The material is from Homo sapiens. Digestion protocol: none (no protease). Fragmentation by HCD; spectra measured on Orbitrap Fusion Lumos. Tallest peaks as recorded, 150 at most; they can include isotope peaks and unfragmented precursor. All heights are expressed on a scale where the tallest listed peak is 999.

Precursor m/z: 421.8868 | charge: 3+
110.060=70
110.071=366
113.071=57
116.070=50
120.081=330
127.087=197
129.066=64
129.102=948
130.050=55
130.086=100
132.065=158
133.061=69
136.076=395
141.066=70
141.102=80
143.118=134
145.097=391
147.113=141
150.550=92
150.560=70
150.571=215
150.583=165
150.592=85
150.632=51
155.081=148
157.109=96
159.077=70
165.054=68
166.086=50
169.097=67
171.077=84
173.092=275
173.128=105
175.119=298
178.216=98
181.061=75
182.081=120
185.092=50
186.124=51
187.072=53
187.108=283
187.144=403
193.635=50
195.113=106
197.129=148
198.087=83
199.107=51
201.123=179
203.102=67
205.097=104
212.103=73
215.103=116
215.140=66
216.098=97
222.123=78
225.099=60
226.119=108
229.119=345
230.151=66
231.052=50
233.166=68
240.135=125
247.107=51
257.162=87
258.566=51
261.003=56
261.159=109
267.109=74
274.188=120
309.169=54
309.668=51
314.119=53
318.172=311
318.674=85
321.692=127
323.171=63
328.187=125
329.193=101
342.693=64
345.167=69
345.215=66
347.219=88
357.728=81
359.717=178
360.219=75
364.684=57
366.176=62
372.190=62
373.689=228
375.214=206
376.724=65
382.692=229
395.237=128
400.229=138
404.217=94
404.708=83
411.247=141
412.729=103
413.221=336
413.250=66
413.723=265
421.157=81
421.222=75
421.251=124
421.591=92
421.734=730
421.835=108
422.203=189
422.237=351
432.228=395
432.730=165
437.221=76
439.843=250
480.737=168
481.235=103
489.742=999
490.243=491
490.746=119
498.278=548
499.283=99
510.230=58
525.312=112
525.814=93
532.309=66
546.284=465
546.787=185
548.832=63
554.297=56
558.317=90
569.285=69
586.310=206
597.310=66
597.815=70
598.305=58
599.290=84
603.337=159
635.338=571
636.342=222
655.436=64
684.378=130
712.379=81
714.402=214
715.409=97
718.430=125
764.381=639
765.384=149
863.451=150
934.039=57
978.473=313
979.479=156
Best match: ATIDVEHSHVR
Confidence: 0.99
Elemental formula: C53H86N18O18 | Theoretical neutral mass: 1262.6367 Da | Explained intensity: 39% | Cleavages seen: 9 of 10 | Protein: Ras-related GTP-binding protein A (RRAGA, Q7L523) | Species: Homo sapiens
Peak identities: y8^2 at 489.742 | y6 at 764.381 | y5 at 635.338 | y4 at 498.278 | y8^2 iso1 at 490.243 | y9^2 at 546.284 | y7^2 at 432.228 | a2 at 145.097 | immonium H at 110.071 | y8 at 978.473 | y5^2 at 318.172 | y1 at 175.119 | b2 at 173.092 | y6^2 at 382.692 | y6-H2O^2 at 373.689 | y5 iso1 at 636.342 | y9^2 iso1 at 546.787 | y8-H2O^2 at 480.737 | y7^2 iso1 at 432.730 | y8 iso1 at 979.479 | y7 at 863.451 | y6 iso1 at 765.384 | b2-H2O at 155.081 | y3 at 411.247 | internal IDV at 328.187 | y2 at 274.188 | y8^2 iso2 at 490.746 | y8-H2O^2 iso1 at 481.235 | y4 iso1 at 499.283 | y1-H2O at 157.109 | y2-NH3 at 257.162 | y5^2 iso1 at 318.674 | internal VEH at 366.176 | y5-H2O^2 at 309.169